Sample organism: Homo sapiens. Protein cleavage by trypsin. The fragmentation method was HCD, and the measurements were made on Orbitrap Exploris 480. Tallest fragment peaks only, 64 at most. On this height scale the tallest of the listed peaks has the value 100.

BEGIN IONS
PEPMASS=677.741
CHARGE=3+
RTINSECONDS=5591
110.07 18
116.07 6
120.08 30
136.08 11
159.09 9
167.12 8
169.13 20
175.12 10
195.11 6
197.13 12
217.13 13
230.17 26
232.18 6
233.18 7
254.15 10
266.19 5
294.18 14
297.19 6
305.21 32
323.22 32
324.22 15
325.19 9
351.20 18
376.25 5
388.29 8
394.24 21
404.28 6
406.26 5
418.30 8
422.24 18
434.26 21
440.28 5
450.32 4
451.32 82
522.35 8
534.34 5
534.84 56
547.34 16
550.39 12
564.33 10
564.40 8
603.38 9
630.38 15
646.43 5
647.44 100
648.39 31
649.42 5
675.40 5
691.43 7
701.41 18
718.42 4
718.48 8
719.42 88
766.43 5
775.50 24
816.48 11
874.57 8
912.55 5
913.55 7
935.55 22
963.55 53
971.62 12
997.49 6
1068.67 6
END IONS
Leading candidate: [TMTpro]-ELTAPFPPVGAPVK[TMTpro] (secure, 99%)
Formula: C84[13C]14H157N17[15N]4O24
Monoisotopic mass: 2030.2061 Da
Cleavages seen: 13 of 13
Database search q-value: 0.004
Protein: Collagen alpha-1(VIII) chain (COL8A1, P27658)
Protein positions: 621-634
Organism: Homo sapiens
Termini: one end was not made by the enzyme
Order taken from the database: none
Annotated peaks:
120.08	immonium F
167.12	internal-PP-CO
169.13	internal-PV-CO
195.11	internal-PP
197.13	internal-PV
254.15	internal-PVG
294.18	internal-PPV
305.21	intact tag
324.22	y3 2+
325.19	internal-PVGA
351.20	internal-PPVG
406.26	a1
422.24	internal-PPVGA
434.26	b1
451.32	y1
534.84	y8 2+
547.34	b2
550.39	y2
630.38	b3-H2O
647.44	y3
648.39	b3
691.43	a4
701.41	b4-H2O
718.48	y4
719.42	b4
775.50	y5
816.48	b5
874.57	y6
935.55	a6
963.55	b6
971.62	y7
1068.67	y8